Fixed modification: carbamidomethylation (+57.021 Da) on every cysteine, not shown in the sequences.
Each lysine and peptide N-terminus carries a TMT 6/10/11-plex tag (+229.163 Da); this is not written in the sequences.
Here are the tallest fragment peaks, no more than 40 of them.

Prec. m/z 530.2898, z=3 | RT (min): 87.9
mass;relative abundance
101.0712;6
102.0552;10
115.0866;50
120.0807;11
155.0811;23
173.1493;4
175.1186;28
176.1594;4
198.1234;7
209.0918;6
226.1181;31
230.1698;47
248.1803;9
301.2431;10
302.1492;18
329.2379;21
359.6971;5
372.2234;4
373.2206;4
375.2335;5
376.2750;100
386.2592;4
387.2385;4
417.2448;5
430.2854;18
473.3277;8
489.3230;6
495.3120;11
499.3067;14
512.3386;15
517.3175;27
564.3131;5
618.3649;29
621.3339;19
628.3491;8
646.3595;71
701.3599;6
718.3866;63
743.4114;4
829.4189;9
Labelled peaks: 175.1186 -> y(1) +R; 417.2448 -> y(3) +LE; 564.3131 -> y(4) +F; 621.3339 -> y(5) +G; 718.3866 -> y(6) +P; 359.6971 -> y(6)++; 329.2379 -> b(1) +V; 430.2854 -> b(2) +T; 517.3175 -> b(3) +S; 646.3595 -> b(4) +E; 743.4114 -> b(5) +P; 701.3599 -> y(6)-NH3; 829.4189 -> y(7)-NH3; 499.3067 -> b(3)-H2O; 628.3491 -> b(4)-H2O; 301.2431 -> a(1); 489.3230 -> a(3); 618.3649 -> a(4); 155.0811 -> int. PG; 198.1234 -> int. PQ-CO; 226.1181 -> int. PQ; 302.1492 -> int. PGF; 101.0712 -> Imm-Q; 102.0552 -> Imm-E; 120.0807 -> Imm-F; 230.1698 -> intact tag
Candidate peptides:
  VTSEPQPGFLER (99%)
Modified residues: only the fixed ones; Chemical formula: C68[13C]4H114N17[15N]O22; Calculated mass: 1587.8460 Da; Error: +1.0 ppm; Explained intensity: 69%; Organism: Mus musculus; Observed mass: 1587.848 Da

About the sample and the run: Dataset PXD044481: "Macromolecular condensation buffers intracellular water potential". Derived from Mus musculus. Conditions of this sample: material: primary lung fibroblasts; tmt channels: control, hypoosmotic, hyperosmotic, low temperature, high temperature (duplicates) mixed in one run. The proteins underwent trypsin digestion. Instrument and fragmentation method: Q Exactive, HCD.